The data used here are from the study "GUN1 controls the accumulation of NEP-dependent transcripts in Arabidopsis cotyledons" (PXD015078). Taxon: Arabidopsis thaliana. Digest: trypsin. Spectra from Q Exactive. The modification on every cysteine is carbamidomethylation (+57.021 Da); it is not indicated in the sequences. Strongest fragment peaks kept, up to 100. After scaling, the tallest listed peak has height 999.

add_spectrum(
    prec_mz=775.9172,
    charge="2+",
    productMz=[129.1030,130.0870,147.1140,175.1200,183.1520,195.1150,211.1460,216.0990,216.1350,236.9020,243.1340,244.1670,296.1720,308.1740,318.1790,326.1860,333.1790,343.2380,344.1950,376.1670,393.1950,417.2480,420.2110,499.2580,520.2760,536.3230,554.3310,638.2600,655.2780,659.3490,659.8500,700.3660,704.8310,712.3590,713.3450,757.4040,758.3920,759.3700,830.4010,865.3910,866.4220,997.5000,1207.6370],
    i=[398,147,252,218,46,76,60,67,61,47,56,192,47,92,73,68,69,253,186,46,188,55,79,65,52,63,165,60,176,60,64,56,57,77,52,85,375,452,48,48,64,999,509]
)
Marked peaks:
* 129.1030 = y1-H2O
* 130.0870 = y1-NH3
* 147.1140 = y1
* 183.1520 = internal PI-CO
* 211.1460 = internal PI
* 216.0990 = internal SQ
* 216.1350 = b2
* 326.1860 = b3-H2O
* 343.2380 = y3
* 344.1950 = b3
* 499.2580 = y9^2+
* 536.3230 = b5-H2O
* 554.3310 = b5
* 659.3490 = y12-H2O^2+
* 659.8500 = y12-H2O^2+ isotope
* 700.3660 = y6
* 997.5000 = y9
* 1207.6370 = y11
Best match: KSQPIPAENNEPVK
Conf.: 0.90
PTMs: none
Theoretical neutral mass: 1549.8100 Da
Precursor mass error: +6.3 ppm
Share of listed intensity explained: 56%
Backbone bonds with an ion: 6 of 13
Neutral mass: 1549.820 Da
Order taken from the database: K1-S2, P4-I5, P6-E8, N9-E11, P12-V13